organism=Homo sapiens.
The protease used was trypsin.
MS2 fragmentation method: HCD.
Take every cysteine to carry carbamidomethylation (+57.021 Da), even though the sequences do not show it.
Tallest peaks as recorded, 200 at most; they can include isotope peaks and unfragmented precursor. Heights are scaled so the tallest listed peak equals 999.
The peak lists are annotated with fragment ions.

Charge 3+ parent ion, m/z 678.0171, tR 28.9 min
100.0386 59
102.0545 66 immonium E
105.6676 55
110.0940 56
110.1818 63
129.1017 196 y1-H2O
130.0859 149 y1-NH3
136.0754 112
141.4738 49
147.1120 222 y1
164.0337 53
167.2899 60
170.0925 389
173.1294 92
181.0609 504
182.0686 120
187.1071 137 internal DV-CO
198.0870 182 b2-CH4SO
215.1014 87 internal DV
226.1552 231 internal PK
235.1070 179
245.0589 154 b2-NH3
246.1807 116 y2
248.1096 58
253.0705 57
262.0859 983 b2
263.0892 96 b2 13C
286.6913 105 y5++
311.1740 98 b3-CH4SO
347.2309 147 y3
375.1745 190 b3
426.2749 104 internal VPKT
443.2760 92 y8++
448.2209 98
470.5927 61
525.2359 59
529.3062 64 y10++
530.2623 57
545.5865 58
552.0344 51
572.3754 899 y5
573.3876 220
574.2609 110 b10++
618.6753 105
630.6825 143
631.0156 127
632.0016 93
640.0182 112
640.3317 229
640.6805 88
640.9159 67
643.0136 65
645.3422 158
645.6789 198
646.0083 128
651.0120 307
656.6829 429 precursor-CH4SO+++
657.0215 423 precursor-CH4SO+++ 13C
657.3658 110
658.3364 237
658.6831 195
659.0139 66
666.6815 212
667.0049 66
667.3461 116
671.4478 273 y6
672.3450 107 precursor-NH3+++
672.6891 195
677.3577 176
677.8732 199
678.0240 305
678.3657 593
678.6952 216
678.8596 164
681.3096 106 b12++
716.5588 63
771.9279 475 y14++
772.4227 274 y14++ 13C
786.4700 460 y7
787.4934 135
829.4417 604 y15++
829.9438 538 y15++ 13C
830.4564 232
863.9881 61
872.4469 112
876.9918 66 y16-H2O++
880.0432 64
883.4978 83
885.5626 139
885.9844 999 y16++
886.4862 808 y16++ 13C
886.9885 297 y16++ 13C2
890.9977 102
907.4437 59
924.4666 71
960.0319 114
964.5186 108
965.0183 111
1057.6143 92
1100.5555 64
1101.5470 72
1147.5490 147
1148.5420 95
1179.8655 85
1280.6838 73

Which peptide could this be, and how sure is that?
NM(+15.99)LDTRVEGDVDVPKTVK
Assignment confidence: very high

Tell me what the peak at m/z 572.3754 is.
The signal at m/z 572.3754 is annotated y5: the last 5 residues (PKTVK), charge 1+.

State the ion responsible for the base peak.
The signal at m/z 885.9844 is annotated y16++: the last 16 residues (LDTRVEGDVDVPKTVK), charge 2+.

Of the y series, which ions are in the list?
y1, y2, y3, y5, y6, y7, y8, y10, y14, y15 and y16.